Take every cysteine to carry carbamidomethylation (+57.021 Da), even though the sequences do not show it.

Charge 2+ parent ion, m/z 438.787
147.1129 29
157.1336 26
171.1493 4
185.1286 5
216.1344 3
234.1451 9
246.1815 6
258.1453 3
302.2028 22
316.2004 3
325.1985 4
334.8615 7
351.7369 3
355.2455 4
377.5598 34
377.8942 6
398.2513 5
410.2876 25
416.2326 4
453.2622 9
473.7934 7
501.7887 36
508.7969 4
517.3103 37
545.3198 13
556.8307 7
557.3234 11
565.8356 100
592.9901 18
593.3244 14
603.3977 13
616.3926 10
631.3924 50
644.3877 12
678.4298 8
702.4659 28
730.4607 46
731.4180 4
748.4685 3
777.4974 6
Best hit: VVRYLVK, probability 98%
Modifications: none; Elemental formula: C42H73N11O9; Calculated monoisotopic mass: 875.5593 Da; Matched intensity: 31%; Bond coverage: 5 of 6; Observed mass: 875.559 Da
Fragment assignments: 147.1129 y1, 171.1493 a2, 246.1815 y2, 316.2004 b5^2, 355.2455 b3, 603.3977 a5, 631.3924 b5, 678.4298 y5, 702.4659 a6, 730.4607 b6, 777.4974 y6

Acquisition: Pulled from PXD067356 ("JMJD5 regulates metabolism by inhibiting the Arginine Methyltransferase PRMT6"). The study's record names Homo sapiens and Mus musculus. Experimental condition: genotype: JMJD5 catalytically dead mutant. Digestion: trypsin. Peptides were fragmented with HCD and the spectra were recorded on Orbitrap Fusion Lumos.